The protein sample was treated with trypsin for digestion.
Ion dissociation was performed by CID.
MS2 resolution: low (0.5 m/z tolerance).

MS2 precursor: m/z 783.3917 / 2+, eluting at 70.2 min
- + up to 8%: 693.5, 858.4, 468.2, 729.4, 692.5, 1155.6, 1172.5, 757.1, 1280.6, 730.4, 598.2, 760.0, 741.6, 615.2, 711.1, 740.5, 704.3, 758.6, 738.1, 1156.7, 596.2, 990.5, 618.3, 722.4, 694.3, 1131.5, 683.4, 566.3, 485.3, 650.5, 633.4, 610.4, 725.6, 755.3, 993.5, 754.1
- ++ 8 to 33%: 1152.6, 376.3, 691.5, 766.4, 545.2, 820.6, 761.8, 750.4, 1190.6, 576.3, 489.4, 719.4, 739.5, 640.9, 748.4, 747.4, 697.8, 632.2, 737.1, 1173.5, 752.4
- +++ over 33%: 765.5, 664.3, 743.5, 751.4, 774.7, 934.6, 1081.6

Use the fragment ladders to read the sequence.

Neutral mass 1564.769 Da (precursor m/z 783.3917, 2+).

In the y series, reading runs from the C-terminus and begins at water plus a proton (19.018):
y1 376.3: +357.3 = K(+229.16)
y2 489.4: +113.1 = L/I
y3 576.3: +86.9 = S
y4 691.5: +115.2 = D
y5 820.6: +129.1 = E
y6 934.6: +114.0 = N
y7 1081.6: +147.0 = F
y8 1152.6: +71.0 = A
Last y -> MH+ (whole peptide): 413.2 = a gap, left open

b ions, from the N-terminus, starting at a proton (1.007):
b? 485.3: +484.3 = a gap, left open
b? 990.5: +505.2 = a gap, left open
b? 1190.6: +200.1 = perhaps A + E, or L/I + S, or T + V (order unknown)
Step from the last b ion to MH+ less water: 357.2 = K(+229.16)

Sequence with mass gaps: [413.2]AFNEDSLK(+229.16). Leu and Ile weigh the same, so both are written L.

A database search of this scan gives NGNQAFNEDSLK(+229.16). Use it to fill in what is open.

Gap 413.2 -> NGNQ (413.166)
Calculated mass 1564.768 Da; observed 1564.769 Da.

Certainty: 99%
Labelled peaks: [(376.3, "y(1)"), (468.2, "b(5)-NH3"), (485.3, "b(5)"), (489.4, "y(2)"), (576.3, "y(3)"), (615.2, "b(6)-NH3"), (632.2, "b(6) or y(9)-H2O 2+"), (640.9, "y(9) 2+"), (691.5, "y(4)"), (692.5, "y(4) isotope"), (697.8, "y(10) 2+"), (729.4, "b(7)-NH3"), (774.7, "parent-H2O 2+"), (820.6, "y(5)"), (858.4, "b(8)-NH3"), (934.6, "y(6)"), (990.5, "b(9)"), (1081.6, "y(7)"), (1152.6, "y(8)"), (1172.5, "b(11)-H2O"), (1173.5, "b(11)-NH3"), (1190.6, "b(11)")]